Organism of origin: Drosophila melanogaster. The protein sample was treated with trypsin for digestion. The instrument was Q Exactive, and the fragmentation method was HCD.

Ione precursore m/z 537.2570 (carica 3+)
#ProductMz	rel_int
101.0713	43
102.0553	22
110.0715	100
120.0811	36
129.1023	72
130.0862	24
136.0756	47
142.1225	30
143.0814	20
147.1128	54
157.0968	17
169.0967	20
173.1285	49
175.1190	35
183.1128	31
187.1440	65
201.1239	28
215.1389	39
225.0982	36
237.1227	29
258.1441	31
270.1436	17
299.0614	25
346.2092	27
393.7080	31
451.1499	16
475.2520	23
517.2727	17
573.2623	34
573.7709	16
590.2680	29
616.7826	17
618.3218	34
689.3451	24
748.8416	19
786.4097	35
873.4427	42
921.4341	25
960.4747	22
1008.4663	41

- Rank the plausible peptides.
  #1 ITYSHSSMIDEAQK - almost certain, 99%

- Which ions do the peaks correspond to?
  101.0713 immonium Q; 102.0553 immonium E; 110.0715 immonium H; 129.1023 y(1)-H2O; 130.0862 y(1)-NH3; 136.0756 immonium Y; 147.1128 y(1); 187.1440 a(2); 215.1389 b(2); 225.0982 internal-SH; 258.1441 y(2)-NH3; 346.2092 y(3); 475.2520 y(4); 573.2623 y(10)²⁺; 616.7826 y(11)²⁺; 748.8416 y(13)²⁺; 921.4341 y(8); 1008.4663 y(9)

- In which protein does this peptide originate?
  Heterogeneous nuclear ribonucleoprotein A1 (Hrb98DE, P07909), residues 77 to 90; the same sequence is also encoded elsewhere (other genes: 3).

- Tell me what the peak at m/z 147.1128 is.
  You are looking at y(1) at m/z 147.1128, which corresponds to the last residue (K), charge 1+.

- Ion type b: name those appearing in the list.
  b2.